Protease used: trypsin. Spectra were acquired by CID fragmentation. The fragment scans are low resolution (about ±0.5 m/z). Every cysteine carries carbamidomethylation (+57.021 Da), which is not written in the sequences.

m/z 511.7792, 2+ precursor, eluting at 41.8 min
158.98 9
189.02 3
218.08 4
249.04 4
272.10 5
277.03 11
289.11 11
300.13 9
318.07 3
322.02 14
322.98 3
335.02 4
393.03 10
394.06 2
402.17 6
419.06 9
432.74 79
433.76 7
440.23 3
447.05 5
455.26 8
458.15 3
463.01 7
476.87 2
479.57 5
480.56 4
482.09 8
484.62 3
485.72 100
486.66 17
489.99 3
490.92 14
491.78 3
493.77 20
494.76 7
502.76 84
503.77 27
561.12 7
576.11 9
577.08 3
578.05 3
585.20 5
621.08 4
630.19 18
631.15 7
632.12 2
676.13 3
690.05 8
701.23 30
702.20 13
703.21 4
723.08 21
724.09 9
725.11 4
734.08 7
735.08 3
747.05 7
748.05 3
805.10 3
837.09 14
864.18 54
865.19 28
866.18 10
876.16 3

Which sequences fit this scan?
{"SAYADLIAAK": "99%"}

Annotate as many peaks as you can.
158.98 b2 | 218.08 y2 | 272.10 y3-NH3 | 289.11 y3 | 322.02 b3 | 393.03 b4 | 394.06 b4 M+1 | 402.17 y4 | 432.74 y8++ | 489.99 b5-H2O | 502.76 precursor-H2O++ | 621.08 b6 | 630.19 y6 | 631.15 y6 M+1 | 701.23 y7 | 702.20 y7 M+1 | 864.18 y8 | 865.19 y8 M+1

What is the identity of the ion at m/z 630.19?
What appears at m/z 630.19 is y6, namely the last 6 residues (DLIAAK), charge 1+.

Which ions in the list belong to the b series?
b2, b3, b4 and b6.

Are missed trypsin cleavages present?
It has none.

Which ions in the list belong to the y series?
y2, y3, y4, y6, y7 and y8.